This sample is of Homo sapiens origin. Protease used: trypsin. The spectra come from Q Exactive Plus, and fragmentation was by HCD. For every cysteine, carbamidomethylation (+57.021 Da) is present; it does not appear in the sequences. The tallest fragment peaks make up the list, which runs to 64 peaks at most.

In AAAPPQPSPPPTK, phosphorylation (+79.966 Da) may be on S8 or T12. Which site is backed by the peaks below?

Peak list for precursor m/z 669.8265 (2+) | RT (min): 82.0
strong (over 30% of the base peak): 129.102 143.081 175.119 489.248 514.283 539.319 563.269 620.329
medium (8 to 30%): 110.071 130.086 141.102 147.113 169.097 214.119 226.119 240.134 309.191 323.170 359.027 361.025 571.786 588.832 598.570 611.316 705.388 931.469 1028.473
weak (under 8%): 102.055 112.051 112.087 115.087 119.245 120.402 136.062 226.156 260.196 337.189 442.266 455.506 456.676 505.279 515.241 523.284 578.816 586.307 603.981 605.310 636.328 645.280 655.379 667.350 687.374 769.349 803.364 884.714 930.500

The modification is on S8: AAAPPQPS[Phospho]PPPTK. The evidence from y4 at 442.266 and y5 at 539.319 fits S8 and not T12.

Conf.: 99%
Ion assignments: 115.087 is a2 | 129.102 is y1-H2O | 130.086 is y1-NH3 | 141.102 is AP-CO internal | 143.081 is b2 | 147.113 is y1 | 169.097 is AP internal | 214.119 is b3 | 226.119 is PQ internal | 240.134 is AAP internal | 323.170 is PPQ internal | 337.189 is AAPP internal | 442.266 is y4 | 514.283 is y10-H3PO4^2 | 539.319 is y5 | 563.269 is y10^2 | 705.388 is y7-H3PO4 | 803.364 is y7 | 930.500 is y9-H3PO4 | 1028.473 is y9